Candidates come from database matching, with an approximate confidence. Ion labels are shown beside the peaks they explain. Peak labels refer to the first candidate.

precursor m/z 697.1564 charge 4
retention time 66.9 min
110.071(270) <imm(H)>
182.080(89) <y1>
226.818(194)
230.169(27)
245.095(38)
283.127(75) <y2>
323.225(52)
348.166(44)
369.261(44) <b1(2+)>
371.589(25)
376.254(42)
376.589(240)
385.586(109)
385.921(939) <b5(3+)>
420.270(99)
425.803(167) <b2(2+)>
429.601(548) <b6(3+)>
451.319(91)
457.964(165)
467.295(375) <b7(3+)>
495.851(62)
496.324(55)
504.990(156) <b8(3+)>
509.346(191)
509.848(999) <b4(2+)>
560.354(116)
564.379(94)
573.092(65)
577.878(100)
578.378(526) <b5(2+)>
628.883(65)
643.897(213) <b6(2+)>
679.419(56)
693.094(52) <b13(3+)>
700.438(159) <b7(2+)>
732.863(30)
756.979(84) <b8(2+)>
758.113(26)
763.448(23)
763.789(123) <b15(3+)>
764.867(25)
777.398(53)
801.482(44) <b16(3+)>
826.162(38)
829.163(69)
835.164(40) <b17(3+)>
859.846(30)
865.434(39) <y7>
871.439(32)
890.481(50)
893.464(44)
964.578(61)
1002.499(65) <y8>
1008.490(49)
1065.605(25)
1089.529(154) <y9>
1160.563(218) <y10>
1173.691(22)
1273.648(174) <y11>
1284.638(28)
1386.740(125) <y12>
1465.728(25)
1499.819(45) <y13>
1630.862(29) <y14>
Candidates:
  [+304.2071]-K[+304.2071]IPAHMIIIASHRPDITTY: 0.99
Modified residues: a TMTpro tag on the N-terminus and a TMTpro tag on K1 | Precursor error: -0.2 ppm | Intensity explained: 69% | Backbone bonds with an ion: 16 of 18 | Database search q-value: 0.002 | Observed mass: 2784.596 Da | Specificity: one end was not made by the enzyme | Residues whose order the peaks leave open: P3-A4, P14-D15

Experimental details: The enzyme used for digestion was trypsin. Instrument used: Orbitrap Fusion Lumos.